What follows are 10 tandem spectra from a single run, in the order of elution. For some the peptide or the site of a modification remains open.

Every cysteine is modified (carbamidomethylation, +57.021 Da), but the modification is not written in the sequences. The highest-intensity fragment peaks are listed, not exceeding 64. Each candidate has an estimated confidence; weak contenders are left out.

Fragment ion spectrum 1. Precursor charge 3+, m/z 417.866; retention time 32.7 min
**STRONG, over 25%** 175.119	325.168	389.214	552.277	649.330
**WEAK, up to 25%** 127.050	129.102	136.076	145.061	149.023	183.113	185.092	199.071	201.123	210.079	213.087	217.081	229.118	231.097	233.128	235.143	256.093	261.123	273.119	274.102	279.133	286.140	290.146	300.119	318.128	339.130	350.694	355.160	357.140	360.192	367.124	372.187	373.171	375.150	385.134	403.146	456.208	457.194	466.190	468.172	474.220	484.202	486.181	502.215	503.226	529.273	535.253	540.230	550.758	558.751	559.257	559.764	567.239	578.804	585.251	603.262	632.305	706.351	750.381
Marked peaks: y(1) (175.119), y(2) (290.146), y(3) (389.214), y(4) (552.277), y(5) (649.330), y(5)(2+) (325.168), y(6) (750.381), b(2) (229.118), b(3) (286.140), b(4) (373.171), b(5) (502.215), b(6) (603.262), y(2)-NH3 (273.119), y(3)-NH3 (372.187), y(4)-NH3 (535.253), y(5)-NH3 (632.305), b(4)-H2O (355.160), b(5)-H2O (484.202), b(6)-H2O (585.251), a(2) (201.123), a(5) (474.220), internal GS-H2O (127.050), internal GS (145.061), internal SE-H2O (199.071), internal ET-H2O (213.087), internal SE (217.081), internal ET (231.097), internal PY-CO (233.128), internal EGS-H2O (256.093), internal PY (261.123), internal EGS (274.102), internal SET-H2O (300.119), internal SET (318.128), internal PYV (360.192), internal GSET (375.150), internal EGSE (403.146), Imm-Y (136.076)
Ranking:
* VEGSETPYVDR [99%]
Matched intensity: 81%
Species: Homo sapiens

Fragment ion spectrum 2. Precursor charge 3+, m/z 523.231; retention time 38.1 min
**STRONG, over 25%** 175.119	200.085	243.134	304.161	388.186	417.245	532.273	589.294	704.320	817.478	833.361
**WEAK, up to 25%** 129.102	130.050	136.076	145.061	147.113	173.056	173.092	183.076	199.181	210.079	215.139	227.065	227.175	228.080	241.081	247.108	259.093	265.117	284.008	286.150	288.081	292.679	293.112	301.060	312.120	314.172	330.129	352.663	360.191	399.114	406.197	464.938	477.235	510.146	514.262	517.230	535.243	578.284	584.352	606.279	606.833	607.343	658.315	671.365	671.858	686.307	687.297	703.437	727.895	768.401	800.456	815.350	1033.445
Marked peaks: y(1) (175.119), y(2) (304.161), y(3) (417.245), y(4) (532.273), y(5) (589.294), y(6) (704.320), y(6)(2+) (352.663), y(7) (833.361), y(9) (1033.445), y(9)(2+) (517.230), b(2) (293.112), b(3) (406.197), b(4) (535.243), b(5) (606.279), y(2)-H2O (286.150), y(4)-H2O (514.262), y(6)-H2O (686.307), y(6)-NH3 (687.297), y(7)-H2O (815.350), b(3)-H2O (388.186), a(2) (265.117), a(5) (578.284), internal N(deam)G-CO (145.061), internal N(deam)G (173.056), internal LE-CO (215.139), internal EE-H2O (241.081), internal LE (243.134), internal EE (259.093), internal N(deam)GD (288.081), internal EAE-H2O (312.120), internal LEA (314.172), internal EAE (330.129), internal YLEA (477.235), Imm-Y (136.076)
Ranking:
* EYLEAEEN(deam)GDLER [99%]
Matched intensity: 65%
Species: Homo sapiens

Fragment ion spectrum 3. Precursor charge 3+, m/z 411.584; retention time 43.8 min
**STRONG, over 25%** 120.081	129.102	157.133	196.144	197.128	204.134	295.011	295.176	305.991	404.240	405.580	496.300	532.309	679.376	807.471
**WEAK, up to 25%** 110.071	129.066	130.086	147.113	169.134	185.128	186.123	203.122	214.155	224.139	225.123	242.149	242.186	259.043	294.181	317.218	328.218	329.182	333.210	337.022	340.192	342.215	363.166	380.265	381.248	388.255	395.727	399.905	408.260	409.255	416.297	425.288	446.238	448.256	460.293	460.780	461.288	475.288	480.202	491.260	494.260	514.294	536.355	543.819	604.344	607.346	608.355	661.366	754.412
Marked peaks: y(1) (147.113), y(2) (204.134), y(3) (317.218), y(4) (388.255), y(5) (475.288), y(6) (532.309), y(7) (679.376), y(7)(2+) (340.192), y(8) (807.471), y(8)(2+) (404.240), y(9)(2+) (460.780), y(10)(2+) (496.300), b(2) (242.149), b(11)(2+) (543.819), y(1)-H2O (129.102), y(1)-NH3 (130.086), y(2)-H2O (186.123), y(6)-H2O (514.294), y(7)-H2O (661.366), y(8)-NH3(2+) (395.727), b(2)-H2O (224.139), b(2)-NH3 (225.123), b(3)-H2O (295.176), b(4)-H2O (408.260), b(5)-H2O (536.355), b(6)-H2O(2+) (342.215), a(2) (214.155), prec-H2O(3+) (405.580), internal IA-CO (157.133), internal IA (185.128), internal IK (242.186), internal GSAL (329.182), internal FGSA (363.166), internal AIKF (460.293), Imm-F (120.081)
Ranking:
* QIAIKFGSALGK [99%]
Matched intensity: 67%
Species: Homo sapiens

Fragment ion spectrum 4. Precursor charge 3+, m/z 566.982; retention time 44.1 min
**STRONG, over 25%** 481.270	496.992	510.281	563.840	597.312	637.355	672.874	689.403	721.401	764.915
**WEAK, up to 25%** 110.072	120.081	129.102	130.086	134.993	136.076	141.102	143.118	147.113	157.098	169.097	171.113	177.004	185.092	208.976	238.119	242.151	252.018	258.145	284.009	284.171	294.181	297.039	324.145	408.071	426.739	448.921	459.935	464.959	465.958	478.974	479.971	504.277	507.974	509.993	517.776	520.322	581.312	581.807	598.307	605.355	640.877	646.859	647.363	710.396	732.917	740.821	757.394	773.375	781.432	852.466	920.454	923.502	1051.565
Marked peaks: y(9)(2+) (520.322), y(10)(2+) (563.840), y(11)(2+) (637.355), y(12)(2+) (672.874), y(13)(2+) (721.401), y(13)(3+) (481.270), y(14)(2+) (764.915), y(14)(3+) (510.281), b(2) (171.113), b(3) (258.145), y(11)-CH4SO(2+) (605.355), y(12)-CH4SO(2+) (640.877), y(13)-CH4SO(2+) (689.403), y(14)-CH4SO(2+) (732.917), b(14)-H2O(2+) (710.396), a(2) (143.118)
Ranking:
* GLSPAM(ox)SPALQRLVSR [90%]
Matched intensity: 46%
Species: Homo sapiens

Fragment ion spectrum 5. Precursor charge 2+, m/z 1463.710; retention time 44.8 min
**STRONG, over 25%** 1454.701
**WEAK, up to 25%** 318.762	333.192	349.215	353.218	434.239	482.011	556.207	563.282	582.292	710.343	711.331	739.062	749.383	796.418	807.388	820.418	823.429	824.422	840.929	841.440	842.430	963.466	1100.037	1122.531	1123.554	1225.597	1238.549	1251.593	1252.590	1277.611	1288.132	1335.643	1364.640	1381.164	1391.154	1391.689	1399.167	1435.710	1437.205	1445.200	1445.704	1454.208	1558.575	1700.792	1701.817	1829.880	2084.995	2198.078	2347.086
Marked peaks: y(2) (333.192), y(3) (434.239), y(4) (563.282), y(6) (749.383), y(7) (820.418), y(10) (1122.531), y(11) (1251.593), y(13) (1435.710), y(15) (1700.792), y(16) (1829.880), y(19) (2084.995), y(20) (2198.078), y(23)(2+) (1277.611), y(25)(2+) (1399.167), b(7) (841.440), b(11) (1225.597), b(5)-NH3 (582.292), b(6)-H2O (710.343), b(6)-NH3 (711.331), b(7)-H2O (823.429), b(7)-NH3 (824.422), b(21)-H2O(2+) (1123.554), b(24)-H2O(2+) (1288.132), b(25)-H2O(2+) (1381.164), prec-H2O(2+) (1454.208), prec-NH3(2+) (1454.701), y(11) isotope (1252.590)
Ranking:
* QKDNLELPSAEHQAIESSQASVETWK via the M+1 peak [80%]
* QKDNLELPSAEHQ(deam)AIESSQASVETWK [5%]
Species: Homo sapiens

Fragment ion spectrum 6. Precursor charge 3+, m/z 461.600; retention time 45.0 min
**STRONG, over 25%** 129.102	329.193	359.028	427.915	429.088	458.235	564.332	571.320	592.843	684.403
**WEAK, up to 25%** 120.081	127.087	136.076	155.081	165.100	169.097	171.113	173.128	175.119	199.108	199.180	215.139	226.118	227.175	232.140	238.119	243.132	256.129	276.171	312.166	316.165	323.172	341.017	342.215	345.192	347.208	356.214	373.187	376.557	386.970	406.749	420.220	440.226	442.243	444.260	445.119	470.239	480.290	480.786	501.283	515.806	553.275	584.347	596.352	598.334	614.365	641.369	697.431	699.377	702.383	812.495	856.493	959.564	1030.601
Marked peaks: y(1) (175.119), y(2) (232.140), y(3) (329.193), y(3)(2+) (165.100), y(4) (458.235), y(5) (571.320), y(6) (684.403), y(7) (812.495), y(7)(2+) (406.749), y(8) (959.564), y(8)(2+) (480.290), y(9) (1030.601), y(9)(2+) (515.806), y(10)(2+) (564.332), y(10)(3+) (376.557), y(11)(2+) (592.843), y(12)(2+) (641.369), y(12)(3+) (427.915), b(2) (199.108), b(3) (256.129), b(7) (699.377), y(3)-NH3 (312.166), y(4)-H2O (440.226), b(3)-H2O (238.119), b(6)-H2O (553.275), a(2) (171.113), internal PG-CO (127.087), internal PG (155.081), internal PA (169.097), internal IL-CO (199.180), internal LE-CO (215.139), internal GPA (226.118), internal IL (227.175), internal LE (243.132), internal FK (276.171), internal PAF (316.165), internal PGPA (323.172), internal AFK (347.208), internal GPAF (373.187), internal PAFK (444.260), internal PGPAF (470.239), internal PGPAFK (598.334), Imm-F (120.081)
Ranking:
* TPGPAFKILEPGR [99%]
Matched intensity: 75%
Species: Homo sapiens

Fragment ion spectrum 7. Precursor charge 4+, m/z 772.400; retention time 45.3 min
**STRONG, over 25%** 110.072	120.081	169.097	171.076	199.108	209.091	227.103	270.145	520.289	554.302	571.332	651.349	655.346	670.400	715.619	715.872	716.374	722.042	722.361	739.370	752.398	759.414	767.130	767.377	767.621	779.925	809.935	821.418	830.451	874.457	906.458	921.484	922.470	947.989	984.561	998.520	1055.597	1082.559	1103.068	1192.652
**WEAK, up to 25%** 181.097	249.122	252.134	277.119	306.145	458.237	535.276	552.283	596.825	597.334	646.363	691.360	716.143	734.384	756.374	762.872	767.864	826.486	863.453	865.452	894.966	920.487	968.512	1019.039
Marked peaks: y(5) (571.332), y(6) (670.400), y(8) (826.486), y(10) (984.561), y(11) (1055.597), y(12) (1192.652), y(12)(2+) (596.825), y(13)(2+) (646.363), y(15)(2+) (759.414), y(16)(2+) (809.935), y(17)(2+) (874.457), y(18)(2+) (947.989), y(19)(2+) (998.520), y(21)(2+) (1082.559), y(21)(3+) (722.042), y(5)-NH3 (554.302), y(17)-H2O(2+) (865.452), internal TPA-H2O (252.134), internal TPA (270.145), internal PPPPY (552.283), internal PPPPYV (651.349), internal PPPYVT (655.346), Imm-H (110.072), Imm-F (120.081)
Ranking:
* (ac)-EPPPPYVTPATFETPEVHAGTGVVGNKPR [90%]
Matched intensity: 39%
Species: Homo sapiens

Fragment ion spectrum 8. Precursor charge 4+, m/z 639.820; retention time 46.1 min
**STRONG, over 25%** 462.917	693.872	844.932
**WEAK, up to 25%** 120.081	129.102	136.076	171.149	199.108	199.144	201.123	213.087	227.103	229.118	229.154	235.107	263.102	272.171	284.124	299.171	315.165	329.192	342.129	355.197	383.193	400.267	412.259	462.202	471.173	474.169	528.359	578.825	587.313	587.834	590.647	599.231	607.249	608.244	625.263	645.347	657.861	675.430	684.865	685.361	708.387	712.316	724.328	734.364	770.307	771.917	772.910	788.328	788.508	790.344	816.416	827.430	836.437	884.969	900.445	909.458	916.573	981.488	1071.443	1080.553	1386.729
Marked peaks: y(2) (272.171), y(3) (400.267), y(4) (528.359), y(5) (675.430), y(6) (788.508), y(7) (916.573), y(9)(2+) (587.834), y(10)(2+) (645.347), y(11) (1386.729), y(11)(2+) (693.872), y(11)(3+) (462.917), y(13)(2+) (771.917), y(14)(2+) (836.437), y(15)(2+) (884.969), b(3) (315.165), b(4) (462.202), b(5) (625.263), b(6) (788.328), b(9) (1071.443), y(9)-H2O(2+) (578.825), y(11)-H2O(2+) (684.865), y(11)-NH3(2+) (685.361), y(14)-H2O(2+) (827.430), b(5)-H2O (607.249), b(5)-NH3 (608.244), b(6)-CH4SO (724.328), internal PE-CO (199.108), internal SL (201.123), internal PD (213.087), internal PE (227.103), internal PEG (284.124), internal PDE (342.129), internal PEGV (383.193), internal PDEE (471.173), internal M(ox)YY (474.169), internal PDEEQ (599.231), internal PDEEQL (712.316), Imm-F (120.081), Imm-Y (136.076)
Ranking:
* NSLM(ox)YYPEGVPDEEQLFKKPR [99%]
Matched intensity: 67%
Species: Homo sapiens

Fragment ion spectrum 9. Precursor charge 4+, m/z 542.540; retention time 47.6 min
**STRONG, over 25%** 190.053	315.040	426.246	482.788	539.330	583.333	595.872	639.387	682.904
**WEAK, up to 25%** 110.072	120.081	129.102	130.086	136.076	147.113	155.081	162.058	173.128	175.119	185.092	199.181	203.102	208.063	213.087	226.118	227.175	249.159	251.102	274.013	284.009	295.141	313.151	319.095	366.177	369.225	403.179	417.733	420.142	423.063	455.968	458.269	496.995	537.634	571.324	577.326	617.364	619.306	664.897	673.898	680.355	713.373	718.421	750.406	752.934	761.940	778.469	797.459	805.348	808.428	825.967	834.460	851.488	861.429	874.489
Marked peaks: y(1) (175.119), y(3) (369.225), y(8) (851.488), y(8)(2+) (426.246), y(9)(2+) (482.788), y(10)(2+) (539.330), y(11)(2+) (595.872), y(12)(2+) (639.387), y(13)(2+) (682.904), y(14)(2+) (718.421), y(15)(2+) (761.940), y(16)(2+) (797.459), y(17)(2+) (825.967), y(18)(2+) (874.489), y(18)(3+) (583.333), b(1) (190.053), b(2) (319.095), b(3) (420.142), y(8)-NH3 (834.460), y(8)-NH3(2+) (417.733), y(13)-H2O(2+) (673.898), y(15)-H2O(2+) (752.934), a(1) (162.058), internal PG (155.081), internal LL-CO (199.181), internal PGA (226.118), internal LL (227.175), internal PGAS (313.151)
Ranking:
* (ac)-M(ox)ETPGASASSLLLPAASRPPR [90%]
Matched intensity: 67%
Species: Homo sapiens

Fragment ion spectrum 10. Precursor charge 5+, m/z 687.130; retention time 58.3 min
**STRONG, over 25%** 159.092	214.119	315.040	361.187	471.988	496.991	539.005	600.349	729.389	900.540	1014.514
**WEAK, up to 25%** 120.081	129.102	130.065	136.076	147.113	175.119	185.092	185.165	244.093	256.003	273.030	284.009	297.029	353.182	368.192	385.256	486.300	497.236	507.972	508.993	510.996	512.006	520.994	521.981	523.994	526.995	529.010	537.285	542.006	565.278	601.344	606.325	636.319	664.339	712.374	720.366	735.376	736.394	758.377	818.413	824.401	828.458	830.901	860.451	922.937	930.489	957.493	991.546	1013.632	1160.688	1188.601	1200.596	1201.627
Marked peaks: y(1) (175.119), y(3) (385.256), y(4) (486.300), y(5) (600.349), y(6) (729.389), y(7) (828.458), y(8) (957.493), y(9) (1014.514), y(10) (1200.596), y(14)(2+) (830.901), b(3) (214.119), b(4) (361.187), b(6) (565.278), b(7) (664.339), b(8) (735.376), b(13) (1188.601), y(6)-NH3 (712.374), b(9)-H2O (818.413), a(2) (129.102), a(6) (537.285), internal PSPA (353.182), internal PGVN (368.192), internal PGVNE (497.236), Imm-F (120.081), Imm-W (159.092)
Ranking:
* VGGFGFVATPSPAPGVNESPMMTWGEVENTPLR [99%]
Matched intensity: 38%
Species: Homo sapiens

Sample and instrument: Organism of origin: Homo sapiens. Digestion: trypsin. Fragmentation was done with HCD.